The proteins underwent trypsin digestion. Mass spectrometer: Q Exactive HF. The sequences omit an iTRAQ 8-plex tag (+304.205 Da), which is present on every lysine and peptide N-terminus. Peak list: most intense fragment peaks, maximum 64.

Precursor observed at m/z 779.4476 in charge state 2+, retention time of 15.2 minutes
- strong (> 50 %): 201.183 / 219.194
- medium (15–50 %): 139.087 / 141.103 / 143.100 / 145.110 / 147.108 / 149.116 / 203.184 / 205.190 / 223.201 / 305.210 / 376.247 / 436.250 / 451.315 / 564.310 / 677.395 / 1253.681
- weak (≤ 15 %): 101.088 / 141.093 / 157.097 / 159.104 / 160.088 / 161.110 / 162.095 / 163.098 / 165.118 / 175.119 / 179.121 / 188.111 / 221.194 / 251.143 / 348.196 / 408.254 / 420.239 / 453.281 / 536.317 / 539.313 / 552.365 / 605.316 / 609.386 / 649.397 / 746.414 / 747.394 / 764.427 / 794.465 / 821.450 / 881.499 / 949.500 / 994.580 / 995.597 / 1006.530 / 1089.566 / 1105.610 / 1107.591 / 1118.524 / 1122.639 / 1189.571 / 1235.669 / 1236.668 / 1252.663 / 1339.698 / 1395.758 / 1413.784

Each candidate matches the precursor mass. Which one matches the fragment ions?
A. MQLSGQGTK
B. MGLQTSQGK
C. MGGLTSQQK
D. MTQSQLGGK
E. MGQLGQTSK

Option A. The b and y ions that match come to 14 for A, 4 for B, 6 for C, 4 for D and 4 for E.

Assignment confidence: 0.99
Peak identities: 451.315 (y1) | 552.365 (y2) | 609.386 (y3) | 794.465 (y5) | 881.499 (y6) | 994.580 (y7) | 1122.639 (y8) | 436.250 (b1) | 564.310 (b2) | 677.395 (b3) | 764.427 (b4) | 821.450 (b5) | 949.500 (b6) | 1006.530 (b7) | 1105.610 (y8-NH3) | 746.414 (b4-H2O) | 747.394 (b4-NH3) | 1089.566 (b8-H2O) | 408.254 (a1) | 536.317 (a2) | 649.397 (a3) | 305.210 (tag ion)